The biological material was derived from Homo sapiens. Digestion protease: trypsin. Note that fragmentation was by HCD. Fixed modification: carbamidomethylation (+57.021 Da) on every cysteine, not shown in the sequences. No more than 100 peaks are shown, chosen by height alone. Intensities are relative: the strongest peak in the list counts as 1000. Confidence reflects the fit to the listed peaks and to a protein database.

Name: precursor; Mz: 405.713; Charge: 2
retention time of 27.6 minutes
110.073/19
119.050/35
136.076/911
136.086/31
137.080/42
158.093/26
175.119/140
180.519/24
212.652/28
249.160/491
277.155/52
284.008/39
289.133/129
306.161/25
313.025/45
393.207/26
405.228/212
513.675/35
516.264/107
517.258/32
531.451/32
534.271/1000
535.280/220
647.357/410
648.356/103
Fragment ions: y1 +R at 175.12, y2 +M at 306.16, y4 +EV at 534.27, y5 +L at 647.36, b2 +YL at 277.16, y1-NH3 at 158.09, y2-NH3 at 289.13, y4-H2O at 516.26, a2 at 249.16, imm. Y at 136.08, imm. Y iso1 at 137.08, y4 iso1 at 535.28, y5 iso1 at 648.36
First choice: YLEVMR [0.45]; or YIEVMR [0.45]
The I/L forms fit the peaks equally well.